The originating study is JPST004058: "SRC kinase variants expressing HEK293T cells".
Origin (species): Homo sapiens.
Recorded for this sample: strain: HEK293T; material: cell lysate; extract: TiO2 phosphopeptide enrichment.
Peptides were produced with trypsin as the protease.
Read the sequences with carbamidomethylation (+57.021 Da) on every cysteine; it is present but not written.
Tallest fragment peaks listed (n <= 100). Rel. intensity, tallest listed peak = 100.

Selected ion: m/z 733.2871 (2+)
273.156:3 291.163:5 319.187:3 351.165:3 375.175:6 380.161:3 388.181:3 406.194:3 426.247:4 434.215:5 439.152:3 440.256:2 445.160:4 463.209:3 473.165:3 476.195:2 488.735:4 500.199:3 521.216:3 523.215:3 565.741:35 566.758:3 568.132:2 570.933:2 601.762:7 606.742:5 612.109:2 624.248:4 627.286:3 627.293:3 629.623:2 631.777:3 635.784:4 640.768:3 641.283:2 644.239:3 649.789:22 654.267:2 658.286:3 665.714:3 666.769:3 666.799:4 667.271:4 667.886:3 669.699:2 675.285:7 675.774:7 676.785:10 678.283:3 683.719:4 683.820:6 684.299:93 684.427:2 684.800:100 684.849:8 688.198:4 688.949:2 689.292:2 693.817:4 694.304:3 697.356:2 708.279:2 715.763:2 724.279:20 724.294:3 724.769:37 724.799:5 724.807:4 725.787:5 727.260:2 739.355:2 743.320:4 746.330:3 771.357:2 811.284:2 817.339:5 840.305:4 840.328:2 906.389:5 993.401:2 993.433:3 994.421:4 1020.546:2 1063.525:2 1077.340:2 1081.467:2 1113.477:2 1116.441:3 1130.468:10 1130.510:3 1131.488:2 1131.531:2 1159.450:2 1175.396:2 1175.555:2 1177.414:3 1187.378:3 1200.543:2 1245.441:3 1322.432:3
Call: S(ph)PAHSYSSYDSGK
Probability correct: 99%
Mods: phosphorylation on S1
Elemental formula: C59H85N16O26P
Calculated monoisotopic mass: 1464.5559 Da
Error: +2.6 ppm
Matched intensity: 57%
Cleavages seen: 7 of 12
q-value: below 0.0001
Protein: Nucleolar protein 4 (NOL4, O94818)
Protein's organism: Homo sapiens
Observed mass: 1464.560 Da
Residues the ladder does not order: P2-A3, S7-Y9, S11-K13
Peaks accounted for: 273.16 [y3-H2O+], 291.16 [y3+], 375.18 [b4-H3PO4+], 388.18 [y4-H2O+], 406.19 [y4+], 565.74 [y10++], 641.28 [y12-NH3++], 649.79 [y12++], 684.30 [prec-H3PO4++], 684.80 [prec-H3PO4++ isotope], 724.28 [prec-H2O++], 724.77 [prec-NH3++], 743.32 [y7+], 906.39 [y8+], 993.40 [y9+], 1130.47 [y10+], 1175.40 [b10+]